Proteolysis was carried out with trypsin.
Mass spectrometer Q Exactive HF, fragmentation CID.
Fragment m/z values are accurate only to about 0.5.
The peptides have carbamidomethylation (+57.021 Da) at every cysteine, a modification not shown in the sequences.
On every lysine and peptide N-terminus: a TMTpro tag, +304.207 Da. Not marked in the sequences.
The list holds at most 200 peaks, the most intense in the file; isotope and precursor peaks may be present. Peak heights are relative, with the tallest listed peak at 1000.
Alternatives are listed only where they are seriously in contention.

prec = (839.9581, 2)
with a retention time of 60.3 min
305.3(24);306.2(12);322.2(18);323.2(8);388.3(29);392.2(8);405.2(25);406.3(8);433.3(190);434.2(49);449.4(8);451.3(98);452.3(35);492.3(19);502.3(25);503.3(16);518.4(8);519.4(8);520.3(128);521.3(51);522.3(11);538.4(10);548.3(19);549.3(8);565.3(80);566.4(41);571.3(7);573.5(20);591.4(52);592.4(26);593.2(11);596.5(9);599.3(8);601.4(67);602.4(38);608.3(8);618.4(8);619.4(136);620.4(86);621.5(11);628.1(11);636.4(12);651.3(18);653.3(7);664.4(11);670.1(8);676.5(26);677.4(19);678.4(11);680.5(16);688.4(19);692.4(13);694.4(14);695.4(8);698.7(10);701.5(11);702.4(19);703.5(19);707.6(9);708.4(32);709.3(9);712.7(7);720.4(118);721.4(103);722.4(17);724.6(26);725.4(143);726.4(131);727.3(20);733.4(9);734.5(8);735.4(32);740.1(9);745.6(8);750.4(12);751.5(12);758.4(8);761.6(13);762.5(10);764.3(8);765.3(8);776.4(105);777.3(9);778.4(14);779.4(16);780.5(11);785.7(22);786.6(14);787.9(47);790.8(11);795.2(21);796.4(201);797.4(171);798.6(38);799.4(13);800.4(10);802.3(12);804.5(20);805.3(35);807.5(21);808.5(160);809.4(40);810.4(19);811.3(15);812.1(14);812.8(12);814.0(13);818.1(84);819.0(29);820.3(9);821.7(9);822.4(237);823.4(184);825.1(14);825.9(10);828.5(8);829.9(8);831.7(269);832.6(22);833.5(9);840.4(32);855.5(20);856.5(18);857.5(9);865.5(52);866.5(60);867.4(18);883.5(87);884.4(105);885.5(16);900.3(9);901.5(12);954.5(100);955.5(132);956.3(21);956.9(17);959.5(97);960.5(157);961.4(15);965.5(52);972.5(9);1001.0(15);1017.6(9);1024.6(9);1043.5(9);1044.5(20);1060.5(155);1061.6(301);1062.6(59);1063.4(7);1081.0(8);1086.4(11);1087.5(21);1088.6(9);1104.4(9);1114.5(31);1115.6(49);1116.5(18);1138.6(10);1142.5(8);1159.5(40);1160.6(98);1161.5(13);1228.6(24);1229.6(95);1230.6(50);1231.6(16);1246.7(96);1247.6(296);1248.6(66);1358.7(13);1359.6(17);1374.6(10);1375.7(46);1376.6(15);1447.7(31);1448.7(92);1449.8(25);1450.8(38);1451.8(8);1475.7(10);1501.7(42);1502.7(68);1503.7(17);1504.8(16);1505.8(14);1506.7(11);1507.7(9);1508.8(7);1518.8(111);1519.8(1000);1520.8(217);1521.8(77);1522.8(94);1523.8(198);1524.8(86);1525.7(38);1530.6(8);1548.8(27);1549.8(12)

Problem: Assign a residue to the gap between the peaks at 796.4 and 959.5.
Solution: Peak-to-peak difference 163.1; matches tyrosine (Y), residue mass 163.1.

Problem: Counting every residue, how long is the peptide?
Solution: Residue count: 9.

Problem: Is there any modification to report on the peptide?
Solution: Modifications to report: none.

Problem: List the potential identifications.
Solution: QSVTYACNK
Posterior probability: 99%

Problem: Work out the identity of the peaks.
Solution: 405.2 a1; 433.3 b1; 451.3 y1; 452.3 y1 M+1; 502.3 b2-H2O; 520.3 b2; 521.3 b2 M+1; 565.3 y2; 591.4 a3; 601.4 b3-H2O; 619.4 b3; 708.4 y3-NH3; 709.3 y3-NH3 M+1; 720.4 b4; 725.4 y3; 796.4 y4; 855.5 a5; 865.5 b5-H2O; 866.5 b5-NH3; 867.4 b5-NH3 M+1; 883.5 b5; 954.5 b6; 959.5 y5; 1060.5 y6; 1114.5 b7; 1159.5 y7; 1228.6 b8; 1229.6 y8-NH3; 1230.6 y8-NH3 M+1; 1246.7 y8

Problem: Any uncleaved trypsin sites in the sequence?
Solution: None.

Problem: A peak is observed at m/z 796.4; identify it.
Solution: The peak at m/z 796.4 belongs to y4, i.e. the last 4 residues (ACNK), charge 1+.

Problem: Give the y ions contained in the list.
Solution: y1, y2, y3, y4, y5, y6, y7 and y8.